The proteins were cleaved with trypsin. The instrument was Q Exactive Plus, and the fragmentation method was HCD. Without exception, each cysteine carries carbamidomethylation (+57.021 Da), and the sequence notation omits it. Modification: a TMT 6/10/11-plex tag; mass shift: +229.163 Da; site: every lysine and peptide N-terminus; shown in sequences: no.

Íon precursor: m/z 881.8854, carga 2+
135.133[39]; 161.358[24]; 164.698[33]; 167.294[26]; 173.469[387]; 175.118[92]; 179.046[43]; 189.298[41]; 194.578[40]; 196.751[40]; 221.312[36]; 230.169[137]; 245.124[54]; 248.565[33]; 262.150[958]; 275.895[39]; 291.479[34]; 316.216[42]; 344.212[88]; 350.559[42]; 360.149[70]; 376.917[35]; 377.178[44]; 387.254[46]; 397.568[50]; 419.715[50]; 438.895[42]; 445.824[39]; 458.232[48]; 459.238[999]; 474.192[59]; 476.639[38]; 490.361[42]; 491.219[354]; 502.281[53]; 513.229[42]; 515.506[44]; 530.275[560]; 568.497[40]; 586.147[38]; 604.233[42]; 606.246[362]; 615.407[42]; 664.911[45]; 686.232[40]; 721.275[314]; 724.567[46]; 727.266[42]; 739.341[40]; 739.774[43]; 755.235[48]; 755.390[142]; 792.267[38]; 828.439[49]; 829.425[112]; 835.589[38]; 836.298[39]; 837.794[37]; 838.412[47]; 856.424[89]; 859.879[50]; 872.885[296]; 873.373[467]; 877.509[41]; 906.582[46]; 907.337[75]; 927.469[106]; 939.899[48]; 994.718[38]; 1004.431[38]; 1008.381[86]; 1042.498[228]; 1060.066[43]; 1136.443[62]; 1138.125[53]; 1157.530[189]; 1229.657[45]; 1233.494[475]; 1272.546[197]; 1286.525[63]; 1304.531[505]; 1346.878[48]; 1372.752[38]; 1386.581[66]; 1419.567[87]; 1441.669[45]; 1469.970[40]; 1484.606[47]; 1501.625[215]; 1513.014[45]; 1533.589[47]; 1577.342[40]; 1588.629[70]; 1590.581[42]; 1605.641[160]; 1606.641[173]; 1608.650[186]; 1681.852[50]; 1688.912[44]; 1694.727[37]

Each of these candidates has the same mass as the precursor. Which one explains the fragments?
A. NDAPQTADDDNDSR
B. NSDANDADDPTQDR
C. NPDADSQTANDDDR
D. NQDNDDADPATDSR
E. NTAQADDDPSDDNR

Option A.

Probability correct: 0.99
Ion assignments: 175.118 -> y1 | 262.150 -> y2 | 377.178 -> y3 | 491.219 -> y4 | 606.246 -> y5 | 721.275 -> y6 | 836.298 -> y7 | 907.337 -> y8 | 1008.381 -> y9 | 1136.443 -> y10 | 1233.494 -> y11 | 1304.531 -> y12 | 1419.567 -> y13 | 344.212 -> b1 | 459.238 -> b2 | 530.275 -> b3 | 755.390 -> b5 | 927.469 -> b7 | 1042.498 -> b8 | 1157.530 -> b9 | 1272.546 -> b10 | 1386.581 -> b11 | 1501.625 -> b12 | 245.124 -> y2-17 | 360.149 -> y3-17 | 474.192 -> y4-17 | 1286.525 -> y12-18 | 1484.606 -> b12-17 | 316.216 -> a1 | 502.281 -> a3 | 872.885 -> prec-18(2+) | 873.373 -> prec-17(2+) | 513.229 -> internal PQTAD | 230.169 -> tag ion